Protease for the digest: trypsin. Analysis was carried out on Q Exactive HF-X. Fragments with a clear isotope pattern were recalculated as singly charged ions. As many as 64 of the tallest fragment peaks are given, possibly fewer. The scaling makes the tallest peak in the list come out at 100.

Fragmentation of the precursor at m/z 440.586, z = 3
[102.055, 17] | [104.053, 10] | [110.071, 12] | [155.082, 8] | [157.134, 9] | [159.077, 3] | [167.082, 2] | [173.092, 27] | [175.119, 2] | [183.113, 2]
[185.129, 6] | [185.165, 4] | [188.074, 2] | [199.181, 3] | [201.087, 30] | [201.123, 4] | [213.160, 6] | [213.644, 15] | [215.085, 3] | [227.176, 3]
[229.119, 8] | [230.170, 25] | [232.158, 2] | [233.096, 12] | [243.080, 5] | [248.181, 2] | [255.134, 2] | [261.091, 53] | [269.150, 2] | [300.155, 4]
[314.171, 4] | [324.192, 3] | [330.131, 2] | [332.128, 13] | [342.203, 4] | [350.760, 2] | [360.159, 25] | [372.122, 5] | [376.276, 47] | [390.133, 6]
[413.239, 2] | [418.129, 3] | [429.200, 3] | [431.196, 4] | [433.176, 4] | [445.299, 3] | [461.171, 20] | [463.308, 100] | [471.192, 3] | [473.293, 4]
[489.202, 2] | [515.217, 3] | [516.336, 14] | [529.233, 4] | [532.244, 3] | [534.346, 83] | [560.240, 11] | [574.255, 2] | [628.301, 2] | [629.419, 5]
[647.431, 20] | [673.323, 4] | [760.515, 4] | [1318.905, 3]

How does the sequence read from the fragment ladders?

Converting the precursor at m/z 440.586 (3+) to neutral mass gives 1318.736 Da.

The y series goes from the C-terminus, and its starting value is water plus a proton (19.018):
y1 376.276: +357.258 = K(+229.16)
y2 463.308: +87.032 = S
y3 534.346: +71.038 = A
y4 647.431: +113.085 = L/I
y5 760.515: +113.084 = L/I
MH+ minus the last y ion: 559.23 = a gap of unknown composition

Starting from a proton (1.007), the b series reads from the N-terminus:
b2 201.087: +200.080 = a gap that may be A + E (this step gives no order)
b3 332.128: +131.041 = M
b4 461.171: +129.043 = E
b5 560.240: +99.069 = V
b6 673.323: +113.083 = L/I

Reading, N- to C-terminus: [200.080]MEVLLASK(+229.16) (unresolved stretches are given as masses). L = Leu or Ile.

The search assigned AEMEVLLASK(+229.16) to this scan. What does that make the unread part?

200.080 Da is AE, whose residues add up to 200.080.
The peptide's calculated mass is 1318.737 Da.

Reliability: 99%
Peak annotations:
imm. E 102.055
imm. M 104.053
int LA-28 157.134
int AS 159.077
a2 173.092
int LA 185.129
int VL-28 185.165
int LL-28 199.181
b2 201.087
int EV-28 201.123
int VL 213.160
int LL 227.176
int EV 229.119
whole tag 230.170
y2^2+ 232.158
int EM-28 233.096
int EM-18 243.080
int EM 261.091
int EVL-18 324.192
b3 332.128
int EVL 342.203
int MEV 360.159
int EME-18 372.122
y1 376.276
int EME 390.133
a4 433.176
y2-18 445.299
b4 461.171
y2 463.308
int EMEV 489.202
y3-18 516.336
a5 532.244
y3 534.346
b5 560.240
y4-18 629.419
y4 647.431
b6 673.323
y5 760.515